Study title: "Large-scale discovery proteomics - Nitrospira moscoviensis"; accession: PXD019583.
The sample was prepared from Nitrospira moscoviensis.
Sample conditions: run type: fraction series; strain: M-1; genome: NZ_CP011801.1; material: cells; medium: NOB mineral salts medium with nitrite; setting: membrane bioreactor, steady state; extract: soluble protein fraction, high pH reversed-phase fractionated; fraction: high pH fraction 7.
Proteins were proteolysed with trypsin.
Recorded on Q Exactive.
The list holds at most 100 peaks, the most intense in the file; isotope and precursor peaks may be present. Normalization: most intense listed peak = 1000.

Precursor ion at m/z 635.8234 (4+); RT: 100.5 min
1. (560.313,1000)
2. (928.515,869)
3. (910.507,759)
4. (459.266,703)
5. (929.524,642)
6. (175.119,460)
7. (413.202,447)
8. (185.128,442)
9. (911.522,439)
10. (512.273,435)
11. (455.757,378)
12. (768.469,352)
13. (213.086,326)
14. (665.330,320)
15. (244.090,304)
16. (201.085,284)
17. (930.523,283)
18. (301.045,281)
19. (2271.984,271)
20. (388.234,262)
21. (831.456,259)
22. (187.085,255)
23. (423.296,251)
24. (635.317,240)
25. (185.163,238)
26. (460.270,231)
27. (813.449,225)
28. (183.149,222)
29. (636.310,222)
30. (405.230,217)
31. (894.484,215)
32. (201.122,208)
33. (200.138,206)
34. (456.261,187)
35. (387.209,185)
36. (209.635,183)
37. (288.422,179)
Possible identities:
  ALPDSLVWWTAEDQPGTLTAAAAR | 90%
Formula: C114H174N30O36; Calculated monoisotopic mass: 2539.2707 Da; Precursor error: -2.4 ppm; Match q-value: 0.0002; From protein: Uncharacterized protein (NITMOv2_4591, A0A0K2GJ39); Residues: 272-295; Observed mass: 2539.264 Da; Order taken from the database: A1-L2, P3-Q14, G16-L18
Fragment ions:
175.119,y1
388.234,y4
459.266,y5
560.313,y6
831.456,y9
928.515,y10
185.128,b2
813.449,y9-18
910.507,y10-18
455.757,y10-18^2+
201.085,AE internal
201.122,SL internal
213.086,PD internal
244.090,DQ internal
413.202,LPDS internal
512.273,PDSLV internal
456.261,y10-18^2+ iso1
460.270,y5 iso1
929.524,y10 iso1
930.523,y10 iso2